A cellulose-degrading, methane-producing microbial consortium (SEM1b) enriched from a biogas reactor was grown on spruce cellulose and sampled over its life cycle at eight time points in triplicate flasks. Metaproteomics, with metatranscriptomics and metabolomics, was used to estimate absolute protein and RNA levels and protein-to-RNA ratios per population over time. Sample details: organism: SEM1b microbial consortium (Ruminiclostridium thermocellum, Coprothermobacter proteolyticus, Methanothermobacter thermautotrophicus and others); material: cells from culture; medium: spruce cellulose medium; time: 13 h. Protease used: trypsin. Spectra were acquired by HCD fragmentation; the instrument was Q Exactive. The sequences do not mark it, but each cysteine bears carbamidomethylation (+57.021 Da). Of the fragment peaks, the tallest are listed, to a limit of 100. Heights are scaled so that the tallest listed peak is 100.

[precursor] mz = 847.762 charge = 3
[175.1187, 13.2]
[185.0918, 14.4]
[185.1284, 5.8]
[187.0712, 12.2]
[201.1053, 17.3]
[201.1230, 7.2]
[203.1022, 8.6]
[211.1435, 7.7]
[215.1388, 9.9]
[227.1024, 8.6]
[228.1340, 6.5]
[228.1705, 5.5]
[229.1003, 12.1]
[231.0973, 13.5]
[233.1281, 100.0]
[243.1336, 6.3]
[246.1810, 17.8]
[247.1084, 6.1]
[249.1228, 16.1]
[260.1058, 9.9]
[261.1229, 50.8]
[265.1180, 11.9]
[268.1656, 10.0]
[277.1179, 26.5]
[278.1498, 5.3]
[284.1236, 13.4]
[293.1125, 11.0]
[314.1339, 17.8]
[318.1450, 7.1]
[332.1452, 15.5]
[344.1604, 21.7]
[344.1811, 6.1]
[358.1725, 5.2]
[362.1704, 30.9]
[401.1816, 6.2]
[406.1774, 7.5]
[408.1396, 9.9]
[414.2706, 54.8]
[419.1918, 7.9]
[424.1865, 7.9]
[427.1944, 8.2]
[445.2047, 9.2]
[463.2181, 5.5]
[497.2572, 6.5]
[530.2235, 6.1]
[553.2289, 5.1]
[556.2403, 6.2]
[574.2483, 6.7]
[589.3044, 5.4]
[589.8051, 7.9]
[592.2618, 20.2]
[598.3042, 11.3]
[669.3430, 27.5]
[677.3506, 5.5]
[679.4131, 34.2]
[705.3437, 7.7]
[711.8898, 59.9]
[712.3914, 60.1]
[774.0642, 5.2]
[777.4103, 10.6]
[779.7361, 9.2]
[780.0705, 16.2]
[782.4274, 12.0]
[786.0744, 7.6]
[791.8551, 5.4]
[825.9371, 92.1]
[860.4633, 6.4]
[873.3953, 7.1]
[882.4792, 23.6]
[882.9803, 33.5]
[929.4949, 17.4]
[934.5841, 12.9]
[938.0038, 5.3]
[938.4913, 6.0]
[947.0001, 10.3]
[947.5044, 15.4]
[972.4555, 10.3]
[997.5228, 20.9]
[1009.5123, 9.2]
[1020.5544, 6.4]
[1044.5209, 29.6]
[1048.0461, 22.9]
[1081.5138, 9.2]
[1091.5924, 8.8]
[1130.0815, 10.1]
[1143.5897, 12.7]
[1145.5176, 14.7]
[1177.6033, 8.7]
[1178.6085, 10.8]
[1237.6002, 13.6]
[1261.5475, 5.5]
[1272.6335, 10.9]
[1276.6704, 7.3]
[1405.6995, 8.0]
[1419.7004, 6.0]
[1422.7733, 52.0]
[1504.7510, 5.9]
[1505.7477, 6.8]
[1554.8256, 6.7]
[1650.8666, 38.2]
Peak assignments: y15++ = 825.94; y13++ isotope = 712.39; y13++ = 711.89; y4 = 414.27; y13 = 1422.77; y15 = 1650.87; y7 = 679.41; y16++ isotope = 882.98; internal PYT = 362.17; y16++ = 882.48; y19++ = 1048.05; internal PYT-H2O = 344.16; y18++ = 997.52; internal PYTTE = 592.26; y2 = 246.18; internal TTE-H2O = 314.13; internal TTE = 332.15; y17++ isotope = 947.50; b3 = 284.12; y9 = 934.58; b2 = 187.07; y14++ = 777.41; y17++ = 947.00; internal PAV = 268.17; internal PYTTEL = 705.34; b8-H2O = 873.40; b5-H2O = 530.22; internal TEL = 344.18; y17-NH3++ = 938.49; internal PYTT = 463.22; y2-H2O = 228.17
Likeliest peptide: GEPYTTELPMPEFDRVPPAPAVK
Chance of being right: 0.99
Mods: none | Molecular formula: C116H177N27O35S | Calculated mass: 2540.2621 Da | Intensity explained: 48% | Backbone bonds with an ion: 13 of 22 | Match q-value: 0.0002 | Organism: Coprothermobacter proteolyticus | Precursor neutral mass: 2540.264 Da | Stretches of unproven order: G1-E2, P11-D14, R15-V16, P17-A19, P20-A21, V22-K23